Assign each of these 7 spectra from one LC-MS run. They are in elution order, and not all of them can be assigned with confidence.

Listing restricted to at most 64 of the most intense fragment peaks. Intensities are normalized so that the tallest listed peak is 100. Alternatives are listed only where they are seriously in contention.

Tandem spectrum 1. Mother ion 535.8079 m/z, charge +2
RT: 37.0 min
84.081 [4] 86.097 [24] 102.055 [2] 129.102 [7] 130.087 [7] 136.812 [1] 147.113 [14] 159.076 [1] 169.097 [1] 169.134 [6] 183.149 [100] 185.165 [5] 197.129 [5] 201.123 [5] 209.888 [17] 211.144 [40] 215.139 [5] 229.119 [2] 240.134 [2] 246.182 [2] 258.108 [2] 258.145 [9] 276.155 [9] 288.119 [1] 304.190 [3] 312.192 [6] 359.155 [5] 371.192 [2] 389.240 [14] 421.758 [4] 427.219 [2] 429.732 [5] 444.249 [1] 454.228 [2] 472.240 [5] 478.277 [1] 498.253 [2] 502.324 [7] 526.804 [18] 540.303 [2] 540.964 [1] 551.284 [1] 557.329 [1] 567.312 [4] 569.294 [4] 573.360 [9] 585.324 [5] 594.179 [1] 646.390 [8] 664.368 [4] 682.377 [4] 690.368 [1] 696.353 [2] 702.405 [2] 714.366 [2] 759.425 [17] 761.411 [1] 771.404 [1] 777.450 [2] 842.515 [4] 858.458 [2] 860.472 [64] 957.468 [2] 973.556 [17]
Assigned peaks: 84.081 -> immonium K-NH3, 86.097 -> immonium L/I, 102.055 -> immonium E, 129.102 -> y1-H2O, 130.087 -> y1-NH3, 147.113 -> y1, 159.076 -> int. TG, 183.149 -> a2, 197.129 -> int. LT-H2O, 211.144 -> b2, 215.139 -> int. LT, 258.108 -> int. GEA, 258.145 -> y2-H2O, 276.155 -> y2, 288.119 -> int. TGE, 312.192 -> b3, 359.155 -> int. TGEA, 371.192 -> int. GEAL, 389.240 -> y3, 478.277 -> y9-H2O²⁺, 498.253 -> b5, 502.324 -> y4, 526.804 -> precursor-H2O²⁺, 551.284 -> b6-H2O, 569.294 -> b6, 573.360 -> y5, 664.368 -> b7-H2O, 682.377 -> b7, 702.405 -> y6, 759.425 -> y7, 777.450 -> b8-H2O, 860.472 -> y8, 973.556 -> y9
Best match: PLTGEALLEK
Confidence: firm, 99%

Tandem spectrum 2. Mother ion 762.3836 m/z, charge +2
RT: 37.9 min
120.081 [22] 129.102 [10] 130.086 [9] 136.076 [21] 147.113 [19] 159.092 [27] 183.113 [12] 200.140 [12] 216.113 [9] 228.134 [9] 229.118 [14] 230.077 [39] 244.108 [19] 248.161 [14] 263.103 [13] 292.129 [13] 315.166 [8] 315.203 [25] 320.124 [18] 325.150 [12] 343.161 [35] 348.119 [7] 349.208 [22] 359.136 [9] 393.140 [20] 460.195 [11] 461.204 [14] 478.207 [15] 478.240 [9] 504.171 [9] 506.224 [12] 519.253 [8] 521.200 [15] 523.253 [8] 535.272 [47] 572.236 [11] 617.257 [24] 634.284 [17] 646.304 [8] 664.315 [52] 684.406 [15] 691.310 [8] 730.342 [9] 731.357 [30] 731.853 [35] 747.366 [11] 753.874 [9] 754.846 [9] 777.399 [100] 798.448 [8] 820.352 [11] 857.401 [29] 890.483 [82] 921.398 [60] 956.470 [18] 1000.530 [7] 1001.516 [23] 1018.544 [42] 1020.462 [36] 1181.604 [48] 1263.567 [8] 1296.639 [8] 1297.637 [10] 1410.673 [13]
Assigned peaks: 129.102 -> y1-H2O, 130.086 -> y1-NH3, 136.076 -> immonium Y, 147.113 -> y1, 229.118 -> b2, 230.077 -> int. N[Deamidated]N, 248.161 -> y2, 292.129 -> int. YQ, 315.166 -> a3, 325.150 -> b3-H2O, 343.161 -> b3, 349.208 -> y3, 393.140 -> int. N[Deamidated]NY, 506.224 -> b4, 519.253 -> int. NYQI, 521.200 -> int. N[Deamidated]NYQ, 535.272 -> y5, 617.257 -> b5-NH3, 634.284 -> b5, 646.304 -> y6-H2O, 664.315 -> y6, 730.342 -> b6-NH3, 747.366 -> b6, 753.874 -> precursor-NH3²⁺, 777.399 -> y7, 890.483 -> y8, 1000.530 -> y9-H2O, 1001.516 -> y9-NH3, 1018.544 -> y9, 1181.604 -> y10, 1410.673 -> y12
Best match: LN[Deamidated]NYQIIEGETTK
Confidence: fair, 65%
Alternatives: LNN[Deamidated]YQIIEGETTK [speculative, 35%]

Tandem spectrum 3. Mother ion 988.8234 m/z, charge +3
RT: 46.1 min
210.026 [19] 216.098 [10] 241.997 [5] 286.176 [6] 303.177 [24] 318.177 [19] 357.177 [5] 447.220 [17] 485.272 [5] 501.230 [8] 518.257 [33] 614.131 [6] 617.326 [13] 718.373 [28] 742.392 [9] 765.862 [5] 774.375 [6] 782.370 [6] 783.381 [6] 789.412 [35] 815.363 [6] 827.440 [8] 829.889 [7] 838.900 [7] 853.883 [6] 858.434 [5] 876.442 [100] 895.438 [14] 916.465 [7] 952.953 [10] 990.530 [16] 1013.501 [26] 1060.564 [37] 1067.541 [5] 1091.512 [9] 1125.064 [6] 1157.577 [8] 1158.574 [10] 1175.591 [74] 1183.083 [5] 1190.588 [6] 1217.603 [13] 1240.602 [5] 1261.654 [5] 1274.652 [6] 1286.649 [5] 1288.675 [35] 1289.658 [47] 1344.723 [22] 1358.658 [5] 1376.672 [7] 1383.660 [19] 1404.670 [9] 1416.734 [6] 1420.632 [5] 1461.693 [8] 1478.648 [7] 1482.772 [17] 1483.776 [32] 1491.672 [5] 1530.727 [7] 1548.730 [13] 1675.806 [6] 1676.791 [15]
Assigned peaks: 216.098 -> int. SQ, 286.176 -> b3, 318.177 -> y3, 357.177 -> int. QLD, 447.220 -> y4, 485.272 -> b5, 501.230 -> y5-NH3, 518.257 -> y5, 617.326 -> y6, 718.373 -> y7, 765.862 -> b15-H2O²⁺, 789.412 -> y8, 827.440 -> b8, 829.889 -> b16-H2O²⁺, 838.900 -> b16²⁺, 858.434 -> y9-H2O, 876.442 -> y9, 895.438 -> b17²⁺, 952.953 -> b18²⁺, 1013.501 -> b10, 1060.564 -> y11, 1157.577 -> y12-H2O, 1158.574 -> y12-H2O 13C, 1175.591 -> y12, 1183.083 -> y23²⁺, 1240.602 -> y24²⁺, 1261.654 -> a12, 1288.675 -> y13, 1289.658 -> b12, 1376.672 -> a13, 1383.660 -> y27²⁺, 1404.670 -> b13, 1416.734 -> y14, 1461.693 -> b14, 1530.727 -> b15-H2O, 1548.730 -> b15, 1675.806 -> y17, 1676.791 -> b16
Best match: VVSQADARGEYLS[Formyl]GSQLDALSATVAEGNK
Confidence: fair, 70%
Alternatives: VVSQADARGEYLSGS[Formyl]QLDALSATVAEGNK [speculative, 15%]

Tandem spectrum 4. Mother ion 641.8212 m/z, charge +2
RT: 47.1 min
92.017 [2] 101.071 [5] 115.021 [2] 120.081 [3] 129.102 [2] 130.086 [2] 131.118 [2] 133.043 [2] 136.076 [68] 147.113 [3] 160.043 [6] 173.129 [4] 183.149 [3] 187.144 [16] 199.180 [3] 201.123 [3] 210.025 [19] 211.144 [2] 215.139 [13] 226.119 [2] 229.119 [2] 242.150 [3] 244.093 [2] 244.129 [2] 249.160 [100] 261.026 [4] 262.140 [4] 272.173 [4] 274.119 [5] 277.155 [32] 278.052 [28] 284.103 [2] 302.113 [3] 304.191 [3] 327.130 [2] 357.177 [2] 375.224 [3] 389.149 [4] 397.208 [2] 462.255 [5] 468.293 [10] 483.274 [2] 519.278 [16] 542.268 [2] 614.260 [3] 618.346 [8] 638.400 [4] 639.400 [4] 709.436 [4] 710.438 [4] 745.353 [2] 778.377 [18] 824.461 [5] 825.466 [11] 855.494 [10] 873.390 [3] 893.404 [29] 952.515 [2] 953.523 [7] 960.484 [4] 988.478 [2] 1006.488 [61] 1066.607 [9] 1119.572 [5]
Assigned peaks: 129.102 -> y1-H2O, 130.086 -> y1-NH3, 133.043 -> immonium C(cam), 136.076 -> immonium Y, 147.113 -> y1, 173.129 -> int. SL-CO, 201.123 -> int. SL, 229.119 -> int. LD, 244.129 -> y2-H2O, 249.160 -> a2, 262.140 -> y2, 277.155 -> b2, 375.224 -> y3, 389.149 -> int. LDC[Carbamidomethyl], 462.255 -> y4, 519.278 -> y5, 618.346 -> y6, 778.377 -> y7, 893.404 -> y8, 988.478 -> y9-H2O, 1006.488 -> y9, 1119.572 -> y10
Best match: YILDC[Carbamidomethyl]VGSLS[Formyl]K
Confidence: good, 90%

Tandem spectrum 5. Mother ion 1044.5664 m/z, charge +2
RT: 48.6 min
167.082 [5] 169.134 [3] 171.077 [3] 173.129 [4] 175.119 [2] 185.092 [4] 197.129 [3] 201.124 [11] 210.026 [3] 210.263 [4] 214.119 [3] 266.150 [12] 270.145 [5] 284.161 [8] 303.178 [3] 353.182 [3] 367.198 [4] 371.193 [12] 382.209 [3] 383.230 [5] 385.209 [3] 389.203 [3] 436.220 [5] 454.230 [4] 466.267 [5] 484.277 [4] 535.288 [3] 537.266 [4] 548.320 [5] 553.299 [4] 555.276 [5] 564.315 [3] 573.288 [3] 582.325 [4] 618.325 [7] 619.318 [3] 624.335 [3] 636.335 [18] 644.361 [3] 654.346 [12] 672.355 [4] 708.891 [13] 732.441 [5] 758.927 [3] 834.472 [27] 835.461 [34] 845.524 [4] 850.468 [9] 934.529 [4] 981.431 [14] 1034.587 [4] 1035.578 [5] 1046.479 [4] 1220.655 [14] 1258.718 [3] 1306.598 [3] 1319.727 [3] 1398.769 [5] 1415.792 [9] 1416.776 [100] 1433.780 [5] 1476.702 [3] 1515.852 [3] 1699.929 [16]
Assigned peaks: 167.082 -> int. PS-H2O, 169.134 -> int. VP-CO, 173.129 -> a2, 185.092 -> int. PS, 197.129 -> int. VP, 201.124 -> b2, 266.150 -> int. PSV-H2O, 270.145 -> b3-H2O, 284.161 -> int. PSV, 371.193 -> b4-H2O, 383.230 -> int. SVPV, 385.209 -> int. TPSV, 389.203 -> b4, 555.276 -> b6-H2O, 573.288 -> b6, 582.325 -> y10²⁺, 624.335 -> y5, 644.361 -> a7, 654.346 -> b7-H2O, 672.355 -> b7, 708.891 -> y13²⁺, 834.472 -> y7, 850.468 -> y16²⁺, 1034.587 -> y9, 1220.655 -> y11, 1319.727 -> y12, 1398.769 -> y13-H2O, 1416.776 -> y13, 1515.852 -> y14, 1699.929 -> y16
Best match: VTSTPSVPVGQ[Deamidated]TVPLTTFQK
Confidence: speculative, 35%
Alternatives: VTSTPSVPVGQTVPLTTFQ[Deamidated]K [speculative, 25%]

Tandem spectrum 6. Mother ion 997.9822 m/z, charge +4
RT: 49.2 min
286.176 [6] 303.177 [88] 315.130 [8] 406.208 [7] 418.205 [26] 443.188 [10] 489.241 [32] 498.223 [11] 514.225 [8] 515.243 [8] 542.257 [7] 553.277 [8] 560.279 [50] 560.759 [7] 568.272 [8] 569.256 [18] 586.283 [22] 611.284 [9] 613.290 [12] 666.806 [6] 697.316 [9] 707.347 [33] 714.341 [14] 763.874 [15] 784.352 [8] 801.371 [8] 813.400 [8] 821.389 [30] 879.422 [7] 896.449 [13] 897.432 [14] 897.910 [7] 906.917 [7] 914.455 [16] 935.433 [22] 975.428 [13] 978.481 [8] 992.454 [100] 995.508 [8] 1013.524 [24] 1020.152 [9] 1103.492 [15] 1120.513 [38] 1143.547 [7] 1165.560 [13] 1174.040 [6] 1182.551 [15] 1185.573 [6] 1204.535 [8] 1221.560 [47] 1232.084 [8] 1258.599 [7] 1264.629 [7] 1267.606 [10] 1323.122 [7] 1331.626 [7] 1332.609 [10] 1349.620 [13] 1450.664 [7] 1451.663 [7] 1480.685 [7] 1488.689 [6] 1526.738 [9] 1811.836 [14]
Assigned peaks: 286.176 -> b3, 303.177 -> y2, 315.130 -> int. ADQ, 406.208 -> int. YNK, 418.205 -> y3, 489.241 -> y4, 498.223 -> b5-NH3, 515.243 -> b5, 553.277 -> int. YNKF, 560.279 -> y5, 560.759 -> y10²⁺, 568.272 -> b6-H2O, 569.256 -> b6-NH3, 586.283 -> b6, 611.284 -> y11²⁺, 666.806 -> y12-NH3²⁺, 697.316 -> b7-NH3, 707.347 -> y6, 714.341 -> b7, 784.352 -> b8-NH3, 801.371 -> b8, 821.389 -> y7, 896.449 -> b9-H2O, 897.432 -> b9-NH3, 897.910 -> y16-NH3²⁺, 914.455 -> b9, 935.433 -> y8, 975.428 -> y9-NH3, 992.454 -> y9, 995.508 -> b10-H2O, 1013.524 -> b10, 1103.492 -> y10-NH3, 1120.513 -> y10, 1174.040 -> y20-NH3²⁺, 1182.551 -> y20²⁺, 1185.573 -> b12, 1204.535 -> y11-NH3, 1221.560 -> y11, 1232.084 -> y21²⁺, 1258.599 -> y22-H2O²⁺, 1267.606 -> y22²⁺, 1323.122 -> y23-NH3²⁺, 1331.626 -> y23²⁺, 1349.620 -> y12, 1450.664 -> y13, 1451.663 -> y13 13C, 1488.689 -> y27²⁺, 1526.738 -> b16, 1811.836 -> y16
Best match: ALTDNAQSLVN[Deamidated]GAAQAVYNKFPYTTQTQGNNFAADQR
Confidence: good, 95%

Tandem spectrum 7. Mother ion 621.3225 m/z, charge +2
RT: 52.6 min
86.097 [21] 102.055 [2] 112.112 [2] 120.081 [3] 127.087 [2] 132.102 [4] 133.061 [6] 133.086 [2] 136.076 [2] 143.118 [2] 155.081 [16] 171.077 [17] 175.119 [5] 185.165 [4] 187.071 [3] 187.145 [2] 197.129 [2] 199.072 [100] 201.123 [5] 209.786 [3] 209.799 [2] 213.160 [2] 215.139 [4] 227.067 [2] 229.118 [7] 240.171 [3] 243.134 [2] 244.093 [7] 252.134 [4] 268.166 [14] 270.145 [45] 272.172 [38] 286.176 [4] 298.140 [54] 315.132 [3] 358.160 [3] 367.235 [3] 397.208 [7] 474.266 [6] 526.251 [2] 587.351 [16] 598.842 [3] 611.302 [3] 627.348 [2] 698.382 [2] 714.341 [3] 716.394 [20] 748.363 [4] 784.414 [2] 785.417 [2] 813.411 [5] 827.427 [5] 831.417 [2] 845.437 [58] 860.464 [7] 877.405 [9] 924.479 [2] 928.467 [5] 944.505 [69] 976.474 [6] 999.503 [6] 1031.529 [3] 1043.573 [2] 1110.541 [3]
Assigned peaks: 86.097 -> immonium L/I, 102.055 -> immonium E, 132.102 -> y1, 171.077 -> a2, 187.071 -> int. GE, 199.072 -> b2, 201.123 -> int. VE-CO, 229.118 -> int. VE, 243.134 -> y2-H2O, 270.145 -> a3, 298.140 -> b3, 358.160 -> int. VEE, 397.208 -> b4, 474.266 -> y4, 526.251 -> b5, 587.351 -> y5, 698.382 -> y6-H2O, 716.394 -> y6, 827.427 -> y7-H2O, 845.437 -> y7, 924.479 -> b8, 944.505 -> y8, 1043.573 -> y9, 1110.541 -> b10
Best match: [Delta:H(2)C(2)]-DGVVEEIRGEL
Confidence: good, 85%

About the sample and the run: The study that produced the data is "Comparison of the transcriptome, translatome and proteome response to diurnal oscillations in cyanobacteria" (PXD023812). Sample source (organism): Synechocystis sp. PCC 6803 substr. GT-I. The study asks why oscillating transcription under day-night cycles does not translate into oscillating protein levels in cyanobacteria. Synechocystis sp. PCC 6803 was grown in a turbidostat photobioreactor under an artificial sinusoidal day-night light regime and sampled at five diurnal time points in duplicate. The runs are the shotgun proteomics layer of a transcriptome, translatome and proteome comparison. Conditions of this sample: strain: PCC 6803 substrain GT-I; material: cells; medium: BG-11; setting: turbidostat photobioreactor, artificial day-night light regime, 7% CO2. Proteolysis was carried out with trypsin. Instrument: Q Exactive HF, HCD.